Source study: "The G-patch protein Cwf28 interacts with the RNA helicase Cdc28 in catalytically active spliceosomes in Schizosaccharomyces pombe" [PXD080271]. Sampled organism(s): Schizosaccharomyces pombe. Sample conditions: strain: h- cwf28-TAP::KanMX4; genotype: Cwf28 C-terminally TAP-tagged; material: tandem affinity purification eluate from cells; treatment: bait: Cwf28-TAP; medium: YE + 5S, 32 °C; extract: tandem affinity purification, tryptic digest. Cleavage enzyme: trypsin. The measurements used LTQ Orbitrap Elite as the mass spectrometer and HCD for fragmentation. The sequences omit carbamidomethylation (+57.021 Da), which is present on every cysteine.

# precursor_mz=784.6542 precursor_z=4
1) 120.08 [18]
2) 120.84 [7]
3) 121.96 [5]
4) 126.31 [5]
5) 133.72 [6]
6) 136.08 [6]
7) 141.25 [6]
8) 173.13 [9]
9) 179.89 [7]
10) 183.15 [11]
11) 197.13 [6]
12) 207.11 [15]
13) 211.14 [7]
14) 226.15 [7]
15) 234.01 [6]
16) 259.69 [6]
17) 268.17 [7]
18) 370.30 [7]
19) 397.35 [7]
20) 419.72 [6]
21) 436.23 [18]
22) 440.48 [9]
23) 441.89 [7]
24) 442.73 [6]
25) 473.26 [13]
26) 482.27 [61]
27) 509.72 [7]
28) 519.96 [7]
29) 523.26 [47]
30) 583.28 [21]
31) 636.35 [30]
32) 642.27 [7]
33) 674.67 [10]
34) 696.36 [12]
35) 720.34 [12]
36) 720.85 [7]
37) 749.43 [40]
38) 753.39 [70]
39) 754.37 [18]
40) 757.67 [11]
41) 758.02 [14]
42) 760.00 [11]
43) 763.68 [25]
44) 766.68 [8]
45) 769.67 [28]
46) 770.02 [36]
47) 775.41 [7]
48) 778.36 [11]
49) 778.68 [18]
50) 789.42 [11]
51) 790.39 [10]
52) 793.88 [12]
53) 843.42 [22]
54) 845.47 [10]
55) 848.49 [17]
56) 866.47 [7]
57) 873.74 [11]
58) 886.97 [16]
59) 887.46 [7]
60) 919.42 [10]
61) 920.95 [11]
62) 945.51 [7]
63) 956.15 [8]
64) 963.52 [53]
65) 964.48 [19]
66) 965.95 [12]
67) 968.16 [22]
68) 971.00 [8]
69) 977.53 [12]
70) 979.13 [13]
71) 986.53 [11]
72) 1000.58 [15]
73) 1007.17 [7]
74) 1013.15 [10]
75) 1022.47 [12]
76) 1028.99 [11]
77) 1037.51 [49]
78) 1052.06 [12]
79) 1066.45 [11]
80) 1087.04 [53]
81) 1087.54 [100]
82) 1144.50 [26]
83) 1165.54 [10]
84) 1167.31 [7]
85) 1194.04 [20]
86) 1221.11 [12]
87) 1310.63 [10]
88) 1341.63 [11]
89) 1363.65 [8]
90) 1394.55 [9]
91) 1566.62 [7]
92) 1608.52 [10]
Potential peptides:
- SFPKPCSDFVVVPVHETFVPIGLTSYGR (prob. 90%)
Chemical formula: C146H219N35O40S
Calculated monoisotopic mass: 3134.5899 Da
Explained intensity: 39%
Bonds covered: 9 of 27
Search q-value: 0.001
Source protein: Elongator complex protein 1 (elp1, O59704)
Residues: 553-580
Species: Schizosaccharomyces pombe
Precursor neutral mass: 3134.588 Da
Stretches of unproven order: S1-F9, P13-F18, T24-R28
Ions assigned: 120.08 = imm F, 136.08 = imm Y, 207.11 = a2, 268.17 = internal PIG, 473.26 = y9-18^2+, 482.27 = y9^2+, 583.28 = y5, 696.36 = y6, 753.39 = y7, 866.47 = y8, 886.97 = y16^2+, 945.51 = y9-18, 963.52 = y9, 977.53 = y18-17^2+, 1028.99 = b18-17^2+, 1037.51 = b18^2+, 1066.45 = b9, 1087.04 = b19^2+, 1087.54 = b19^2+ isotope, 1165.54 = b10, 1363.65 = b12